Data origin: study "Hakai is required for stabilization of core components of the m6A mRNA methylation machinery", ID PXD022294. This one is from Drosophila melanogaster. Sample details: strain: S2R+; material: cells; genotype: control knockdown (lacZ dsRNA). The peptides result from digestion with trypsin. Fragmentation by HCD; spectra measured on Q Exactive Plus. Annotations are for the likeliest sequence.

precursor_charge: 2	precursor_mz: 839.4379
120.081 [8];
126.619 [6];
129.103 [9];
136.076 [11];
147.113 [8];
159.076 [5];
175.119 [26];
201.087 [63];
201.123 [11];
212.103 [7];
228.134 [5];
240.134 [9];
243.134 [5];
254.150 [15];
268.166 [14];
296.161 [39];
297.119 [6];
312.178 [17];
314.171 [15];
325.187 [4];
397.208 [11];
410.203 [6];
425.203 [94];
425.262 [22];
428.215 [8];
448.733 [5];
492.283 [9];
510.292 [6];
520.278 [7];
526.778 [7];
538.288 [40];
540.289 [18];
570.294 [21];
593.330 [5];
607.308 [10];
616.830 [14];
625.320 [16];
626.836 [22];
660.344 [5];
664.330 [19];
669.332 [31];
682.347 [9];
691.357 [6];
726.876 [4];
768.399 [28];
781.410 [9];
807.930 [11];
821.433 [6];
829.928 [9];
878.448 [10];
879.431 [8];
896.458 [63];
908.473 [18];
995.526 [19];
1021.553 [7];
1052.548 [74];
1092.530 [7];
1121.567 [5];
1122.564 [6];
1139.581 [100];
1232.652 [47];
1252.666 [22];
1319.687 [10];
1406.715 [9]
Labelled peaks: [(147.113, "y1 +K"), (593.330, "y5"), (821.433, "y7 +LD"), (908.473, "y8 +S"), (1021.553, "y9 +I"), (1232.652, "y11 +PN"), (616.830, "y11++"), (1319.687, "y12 +S"), (660.344, "y12++"), (1406.715, "y13 +S"), (159.076, "b2 +GT"), (129.103, "y1-H2O"), (254.150, "b3-H2O"), (428.215, "b5-H2O"), (120.081, "F immonium")]
Matches:
- GTLSSPNISLDEAFVK (probable)
PTMs: none
Elemental formula: C74H120N18O26
Precursor mass error: -0.5 ppm
Protein: Short stop, isoform H (shot, A1Z9J3)
Protein's organism: Drosophila melanogaster
Neutral mass: 1676.861 Da